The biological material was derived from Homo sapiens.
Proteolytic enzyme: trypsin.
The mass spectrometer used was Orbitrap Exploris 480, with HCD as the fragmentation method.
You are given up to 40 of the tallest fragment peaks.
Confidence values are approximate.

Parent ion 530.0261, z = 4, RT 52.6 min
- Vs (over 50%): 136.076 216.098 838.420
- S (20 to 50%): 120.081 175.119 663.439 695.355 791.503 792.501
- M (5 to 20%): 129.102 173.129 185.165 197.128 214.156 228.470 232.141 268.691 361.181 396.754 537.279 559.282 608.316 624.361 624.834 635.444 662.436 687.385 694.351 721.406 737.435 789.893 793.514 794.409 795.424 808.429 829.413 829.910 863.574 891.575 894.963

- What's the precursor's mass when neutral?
  Neutral mass = 4 × (m/z − 1.00728) = 2116.075 Da.

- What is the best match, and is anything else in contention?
  ISQLPSQDRHFSLATFNR (high)

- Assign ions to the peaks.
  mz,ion
120.081,imm(F)
173.129,a2
175.119,y1
537.279,y4
559.282,y14^3
608.316,y5
624.834,y10^2
721.406,y6
789.893,y13^2
808.429,y7
829.413,y14-H2O^2
829.910,y14-NH3^2
838.420,y14^2
894.963,y15^2